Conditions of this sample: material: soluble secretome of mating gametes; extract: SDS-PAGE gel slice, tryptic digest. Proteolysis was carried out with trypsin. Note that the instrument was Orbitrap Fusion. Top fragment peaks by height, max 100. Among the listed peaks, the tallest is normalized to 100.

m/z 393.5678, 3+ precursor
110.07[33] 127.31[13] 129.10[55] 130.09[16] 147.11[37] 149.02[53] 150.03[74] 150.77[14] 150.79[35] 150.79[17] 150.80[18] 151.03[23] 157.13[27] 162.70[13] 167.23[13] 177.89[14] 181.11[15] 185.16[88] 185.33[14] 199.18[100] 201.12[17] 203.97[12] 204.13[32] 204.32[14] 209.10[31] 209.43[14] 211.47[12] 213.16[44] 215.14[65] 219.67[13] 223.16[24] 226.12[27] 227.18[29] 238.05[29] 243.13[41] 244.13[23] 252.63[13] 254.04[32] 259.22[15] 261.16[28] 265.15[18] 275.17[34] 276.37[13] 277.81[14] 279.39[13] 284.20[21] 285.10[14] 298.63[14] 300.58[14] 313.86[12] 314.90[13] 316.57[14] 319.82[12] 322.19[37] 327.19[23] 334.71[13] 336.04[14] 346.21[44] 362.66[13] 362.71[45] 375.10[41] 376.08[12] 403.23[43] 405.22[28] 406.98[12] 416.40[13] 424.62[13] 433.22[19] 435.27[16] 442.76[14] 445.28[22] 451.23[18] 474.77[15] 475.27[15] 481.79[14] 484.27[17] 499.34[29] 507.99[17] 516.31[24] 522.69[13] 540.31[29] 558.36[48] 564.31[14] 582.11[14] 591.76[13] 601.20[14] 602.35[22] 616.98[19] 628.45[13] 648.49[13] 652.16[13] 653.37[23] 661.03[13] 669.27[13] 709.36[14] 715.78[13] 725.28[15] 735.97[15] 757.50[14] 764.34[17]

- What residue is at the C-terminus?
  K, that is, lysine.

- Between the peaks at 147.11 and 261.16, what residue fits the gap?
  The spacing of 114.05 matches asparagine (N), whose residue mass is 114.04.

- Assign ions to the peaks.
  imm. H at 110.07, y1-H2O at 129.10, y1-NH3 at 130.09, y1 at 147.11, a2 at 185.16, b2 at 213.16, y2-NH3 at 244.13, y2 at 261.16, int LAH at 322.19, y6++ at 327.19, y7++ at 362.71, y4 at 403.23, int LAHI at 435.27, int ELAH at 451.23, y9-H2O++ at 474.77, y9-H2O++ iso1 at 475.27, y5 at 516.31, y10++ at 540.31, y6 at 653.37

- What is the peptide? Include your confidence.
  {"VLELAHIAANK": "99%"}

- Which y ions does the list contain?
  y1, y2, y4, y5, y6, y7 and y10.

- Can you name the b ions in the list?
  b2.